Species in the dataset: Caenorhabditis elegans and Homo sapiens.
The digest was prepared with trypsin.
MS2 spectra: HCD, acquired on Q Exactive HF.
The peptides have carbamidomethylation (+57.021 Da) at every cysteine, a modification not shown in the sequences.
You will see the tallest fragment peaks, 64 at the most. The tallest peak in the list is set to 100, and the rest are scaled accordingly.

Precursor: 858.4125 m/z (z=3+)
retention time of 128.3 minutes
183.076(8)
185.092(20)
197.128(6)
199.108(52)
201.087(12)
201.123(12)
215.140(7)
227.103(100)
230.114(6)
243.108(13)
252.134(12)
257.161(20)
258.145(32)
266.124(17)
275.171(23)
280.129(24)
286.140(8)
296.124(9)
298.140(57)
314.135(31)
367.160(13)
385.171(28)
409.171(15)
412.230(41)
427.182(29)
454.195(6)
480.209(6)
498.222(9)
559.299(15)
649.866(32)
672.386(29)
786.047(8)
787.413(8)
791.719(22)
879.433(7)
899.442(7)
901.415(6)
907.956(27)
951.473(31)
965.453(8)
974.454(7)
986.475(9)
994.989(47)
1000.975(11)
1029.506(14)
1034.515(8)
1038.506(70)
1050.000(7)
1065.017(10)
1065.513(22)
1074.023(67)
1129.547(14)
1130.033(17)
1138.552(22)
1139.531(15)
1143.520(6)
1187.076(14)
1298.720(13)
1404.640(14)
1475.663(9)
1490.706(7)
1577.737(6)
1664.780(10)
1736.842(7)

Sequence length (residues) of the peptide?
Residues: 23.

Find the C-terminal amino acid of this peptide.
Lysine (K).

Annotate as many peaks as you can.
275.17 y2 | 412.23 y3 | 559.30 y4 | 672.39 y5 | 787.41 y6 | 1298.72 y10 | 649.87 y10 2+ | 907.96 y15 2+ | 951.47 y16 2+ | 994.99 y17 2+ | 1038.51 y18 2+ | 1074.02 y19 2+ | 1138.55 y20 2+ | 1187.08 y21 2+ | 791.72 y21 3+ | 201.09 b2 | 298.14 b3 | 427.18 b4 | 498.22 b5 | 257.16 y2-H2O | 258.15 y2-NH3 | 986.48 y17-NH3 2+ | 1029.51 y18-H2O 2+ | 1065.02 y19-H2O 2+ | 1065.51 y19-NH3 2+ | 1129.55 y20-H2O 2+ | 1130.03 y20-NH3 2+ | 183.08 b2-H2O | 280.13 b3-H2O | 409.17 b4-H2O | 480.21 b5-H2O | 185.09 int. SP | 199.11 int. PE-CO | 227.10 int. PE | 266.12 int. HQ | 296.12 int. SPE-H2O | 314.14 int. SPE | 385.17 int. SPEA

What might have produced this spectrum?
1. (+42.01)-ASPEASSSGNTEDLRIEDLFHQK 99%